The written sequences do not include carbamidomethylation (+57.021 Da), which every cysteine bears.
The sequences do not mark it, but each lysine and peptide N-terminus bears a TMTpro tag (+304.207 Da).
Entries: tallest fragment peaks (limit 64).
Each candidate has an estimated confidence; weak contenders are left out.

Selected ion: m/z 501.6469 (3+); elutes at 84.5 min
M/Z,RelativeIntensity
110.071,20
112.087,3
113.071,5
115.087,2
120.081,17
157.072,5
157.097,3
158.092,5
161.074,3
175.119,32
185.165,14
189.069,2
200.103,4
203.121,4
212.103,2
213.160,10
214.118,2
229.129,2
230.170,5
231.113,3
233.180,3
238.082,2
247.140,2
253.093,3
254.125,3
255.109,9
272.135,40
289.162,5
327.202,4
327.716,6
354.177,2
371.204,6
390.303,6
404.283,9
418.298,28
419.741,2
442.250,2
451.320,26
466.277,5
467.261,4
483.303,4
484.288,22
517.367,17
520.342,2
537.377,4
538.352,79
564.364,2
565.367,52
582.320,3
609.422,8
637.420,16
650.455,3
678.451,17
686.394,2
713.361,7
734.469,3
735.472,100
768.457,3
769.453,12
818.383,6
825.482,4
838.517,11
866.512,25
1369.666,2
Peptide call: LFIGMVSK
Estimated probability: 99%
Lower-ranked matches: none in contention
Formula: C58[13C]14H121N11[15N]4O16S; Precursor error: +0.1 ppm; Backbone bonds with an ion: 7 of 7; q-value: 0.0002; Protein's organism: Rattus norvegicus
Fragment matches:
mz,ion
735.472,b4
538.352,y2
565.367,b2
418.298,b1
451.320,y1
866.512,b5
120.081,imm(F)
678.451,b3
637.420,y3
838.517,a5
390.303,a1
537.377,a2
825.482,y5
650.455,a3
768.457,y4
161.074,internal GM-CO
520.342,y2-H2O
189.069,internal GM

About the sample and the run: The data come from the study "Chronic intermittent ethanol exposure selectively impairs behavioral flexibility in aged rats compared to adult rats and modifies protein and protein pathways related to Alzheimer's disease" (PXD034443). The sample was sourced from Rattus norvegicus. Digested with trypsin. The peptides were measured on Q Exactive HF.